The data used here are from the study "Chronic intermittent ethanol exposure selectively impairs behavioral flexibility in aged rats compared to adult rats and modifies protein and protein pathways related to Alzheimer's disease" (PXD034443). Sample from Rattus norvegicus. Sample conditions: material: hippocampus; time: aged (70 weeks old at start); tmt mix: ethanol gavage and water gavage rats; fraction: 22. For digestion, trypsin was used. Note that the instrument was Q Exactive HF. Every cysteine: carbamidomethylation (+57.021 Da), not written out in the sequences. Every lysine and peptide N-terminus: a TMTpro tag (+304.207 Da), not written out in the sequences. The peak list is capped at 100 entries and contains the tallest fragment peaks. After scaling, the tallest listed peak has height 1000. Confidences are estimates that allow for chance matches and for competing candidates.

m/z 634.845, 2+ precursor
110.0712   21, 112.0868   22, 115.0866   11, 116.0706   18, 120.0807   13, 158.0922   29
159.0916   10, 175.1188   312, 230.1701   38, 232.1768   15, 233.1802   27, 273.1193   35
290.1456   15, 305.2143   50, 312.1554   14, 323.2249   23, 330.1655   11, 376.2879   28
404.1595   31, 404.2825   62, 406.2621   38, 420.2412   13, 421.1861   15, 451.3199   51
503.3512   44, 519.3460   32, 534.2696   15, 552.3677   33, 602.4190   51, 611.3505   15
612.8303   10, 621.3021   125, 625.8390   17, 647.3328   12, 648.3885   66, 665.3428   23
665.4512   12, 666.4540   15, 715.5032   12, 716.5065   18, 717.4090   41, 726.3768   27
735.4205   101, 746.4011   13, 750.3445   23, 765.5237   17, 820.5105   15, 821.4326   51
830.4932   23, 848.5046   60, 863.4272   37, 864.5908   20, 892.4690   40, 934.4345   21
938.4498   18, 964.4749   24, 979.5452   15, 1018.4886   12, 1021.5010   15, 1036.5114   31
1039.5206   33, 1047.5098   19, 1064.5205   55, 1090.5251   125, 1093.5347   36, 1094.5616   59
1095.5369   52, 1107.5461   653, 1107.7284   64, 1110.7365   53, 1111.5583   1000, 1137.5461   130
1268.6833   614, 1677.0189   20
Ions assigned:
- y1, 175.1188
- y2, 290.1456
- y3, 421.1861
- y4, 534.2696
- y5, 621.3021
- y6, 750.3445
- y7, 863.4272
- b1, 406.2621
- b2, 519.3460
- b3, 648.3885
- b4, 735.4205
- b5, 848.5046
- b6, 979.5452
- b7, 1094.5616
- y1-NH3, 158.0922
- y2-NH3, 273.1193
- y3-NH3, 404.1595
- b4-H2O, 717.4090
- b5-H2O, 830.4932
- a5, 820.5105
- precursor-H2O^2+, 625.8390
- precursor, 1268.6833
- int IES-H2O, 312.1554
- int IES, 330.1655
- Imm-R-NH3, 112.0868
- intact tag, 305.2143
Putative peptide: TIESLMDR (99%)
Molecular formula: C47[13C]7H94N12[15N]2O18S
Share of listed intensity explained: 37%
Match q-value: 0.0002
Organism: Rattus norvegicus
Observed mass: 1267.675 Da
Order taken from the database: none